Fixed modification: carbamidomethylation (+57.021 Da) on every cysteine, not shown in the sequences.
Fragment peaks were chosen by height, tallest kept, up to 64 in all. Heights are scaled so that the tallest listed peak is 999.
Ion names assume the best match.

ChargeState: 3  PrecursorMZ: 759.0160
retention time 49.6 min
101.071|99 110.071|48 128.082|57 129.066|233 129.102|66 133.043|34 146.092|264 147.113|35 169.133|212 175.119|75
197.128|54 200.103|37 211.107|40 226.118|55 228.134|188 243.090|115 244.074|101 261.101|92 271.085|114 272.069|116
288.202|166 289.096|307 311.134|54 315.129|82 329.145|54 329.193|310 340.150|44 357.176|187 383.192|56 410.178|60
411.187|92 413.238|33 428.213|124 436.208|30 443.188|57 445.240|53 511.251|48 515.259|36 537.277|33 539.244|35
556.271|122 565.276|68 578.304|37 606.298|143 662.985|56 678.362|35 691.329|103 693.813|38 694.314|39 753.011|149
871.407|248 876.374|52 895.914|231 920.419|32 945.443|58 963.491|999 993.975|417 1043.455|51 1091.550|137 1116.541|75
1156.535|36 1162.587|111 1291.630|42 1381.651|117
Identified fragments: 175.119 y1 +R, 329.193 y3 +GP, 515.259 y5 +AD, 871.407 y8 +PMQ, 436.208 y8 2+, 1043.455 y10 +GD, 1156.535 y11 +L, 1381.651 y13 +PQ, 691.329 y13 2+, 895.914 y18 2+, 945.443 y19 2+ +V, 993.975 y20 2+ +P, 662.985 y20 3+, 289.096 b2 +QC, 271.085 b2-H2O, 272.069 b2-NH3, 876.374 b9-H2O, 693.813 b14-H2O 2+, 101.071 a1, 261.101 a2, 753.011 precursor-H2O 3+, 315.129 internal QAD, 383.192 internal LGDP, 511.251 internal PQLGD, 110.071 H immonium, 133.043 C(cam) immonium, 694.314 b14-H2O 2+ iso1
Possible peptides:
1) QCPVGSGAHPQLGDPMQADGPR (confidence 0.90)
Elemental formula: C93H147N31O32S2; Theoretical neutral mass: 2274.0270 Da; Intensity explained: 42%; Backbone bonds with an ion: 10 of 21; Source protein: Chordin (CHRD, Q9H2X0); Residues: 849-870; Precursor neutral mass: 2274.026 Da

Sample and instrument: The sample was sourced from Homo sapiens. Sample conditions: method: strong cation exchange fractionation; extract: strong cation exchange peptide fraction; fraction: SCX fraction 4. Digestion enzyme: trypsin. Which fragmentation method? HCD.